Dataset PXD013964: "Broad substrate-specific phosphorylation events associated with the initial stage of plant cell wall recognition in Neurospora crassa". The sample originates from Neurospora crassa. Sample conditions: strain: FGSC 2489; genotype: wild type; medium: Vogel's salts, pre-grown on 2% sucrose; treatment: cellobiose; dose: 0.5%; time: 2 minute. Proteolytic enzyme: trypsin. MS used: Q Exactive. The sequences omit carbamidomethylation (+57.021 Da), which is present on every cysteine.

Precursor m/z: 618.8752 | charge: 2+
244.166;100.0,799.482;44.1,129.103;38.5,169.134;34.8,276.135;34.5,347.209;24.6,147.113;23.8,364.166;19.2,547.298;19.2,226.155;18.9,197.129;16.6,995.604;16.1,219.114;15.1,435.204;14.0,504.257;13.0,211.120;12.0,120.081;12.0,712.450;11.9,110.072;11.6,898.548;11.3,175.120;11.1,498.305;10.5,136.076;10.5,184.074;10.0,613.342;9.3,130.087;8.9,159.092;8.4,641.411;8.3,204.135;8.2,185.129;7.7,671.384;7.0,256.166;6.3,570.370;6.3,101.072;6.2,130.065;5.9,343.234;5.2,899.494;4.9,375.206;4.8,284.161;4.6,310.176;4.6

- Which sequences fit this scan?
  AGLPVSAAARPVK
Certainty: very strong
Not ruled out: none close

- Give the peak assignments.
  147.113 (y1), 343.234 (y3), 570.370 (y5), 641.411 (y6), 712.450 (y7), 799.482 (y8), 898.548 (y9), 995.604 (y10), 498.305 (y10++), 129.103 (y1-H2O), 130.087 (y1-NH3), 101.072 (a2), 284.161 (internal PVS)

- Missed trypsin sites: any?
  None present.